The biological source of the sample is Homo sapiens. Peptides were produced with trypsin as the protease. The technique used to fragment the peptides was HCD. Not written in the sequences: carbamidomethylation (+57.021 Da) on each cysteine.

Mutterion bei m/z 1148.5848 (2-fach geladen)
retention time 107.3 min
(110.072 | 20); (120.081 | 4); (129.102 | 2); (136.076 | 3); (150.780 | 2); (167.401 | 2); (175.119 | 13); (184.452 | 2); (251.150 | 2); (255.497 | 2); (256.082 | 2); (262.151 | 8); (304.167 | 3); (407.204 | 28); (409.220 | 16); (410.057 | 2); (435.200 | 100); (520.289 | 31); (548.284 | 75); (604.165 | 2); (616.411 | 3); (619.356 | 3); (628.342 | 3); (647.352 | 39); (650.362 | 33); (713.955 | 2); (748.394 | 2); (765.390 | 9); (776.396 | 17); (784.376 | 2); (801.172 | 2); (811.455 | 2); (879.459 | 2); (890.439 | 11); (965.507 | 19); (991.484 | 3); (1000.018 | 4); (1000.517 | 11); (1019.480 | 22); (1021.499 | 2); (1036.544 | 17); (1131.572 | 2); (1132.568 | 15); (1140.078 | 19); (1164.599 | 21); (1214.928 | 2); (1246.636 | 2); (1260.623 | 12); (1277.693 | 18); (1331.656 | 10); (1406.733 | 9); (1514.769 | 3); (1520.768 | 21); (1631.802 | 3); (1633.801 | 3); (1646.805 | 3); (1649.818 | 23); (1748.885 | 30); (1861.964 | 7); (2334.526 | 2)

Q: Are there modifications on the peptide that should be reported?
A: Yes. The peptide carries the following: cyclisation to pyroglutamate on the N-terminus.

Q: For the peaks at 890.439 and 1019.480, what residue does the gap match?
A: The spacing of 129.041 matches glutamate (E), whose residue mass is 129.043.

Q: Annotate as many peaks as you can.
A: 175.119 (y1), 262.151 (y2), 409.220 (y3), 650.362 (y5), 765.390 (y6), 965.507 (y8), 1036.544 (y9), 1164.599 (y10), 1277.693 (y11), 1406.733 (y12), 1520.768 (y13), 1649.818 (y14), 1748.885 (y15), 1861.964 (y16), 1000.018 (y17(2+)), 435.200 (b4), 548.284 (b5), 647.352 (b6), 776.396 (b7), 890.439 (b8), 1019.480 (b9), 1132.568 (b10), 1260.623 (b11), 1331.656 (b12), 1646.805 (b15), 1631.802 (y14-H2O), 407.204 (a4), 520.289 (a5), 619.356 (a6), 991.484 (a9), 1140.078 (p-NH3(2+)), 251.150 (int(HI)), 110.072 (imm. H), 120.081 (imm. F)

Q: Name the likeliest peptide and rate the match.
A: [Gln->pyro-Glu]-QSVHIVENEIQASIDQIFSR (99%)

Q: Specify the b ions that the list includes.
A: b4, b5, b6, b7, b8, b9, b10, b11, b12 and b15.

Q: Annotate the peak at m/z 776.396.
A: The ion b7 gives the peak at m/z 776.396; it corresponds to the first 7 residues (QSVHIVE), charge 1+.

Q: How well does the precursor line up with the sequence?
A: The error is +2.4 ppm relative to the theoretical m/z of 1148.5820.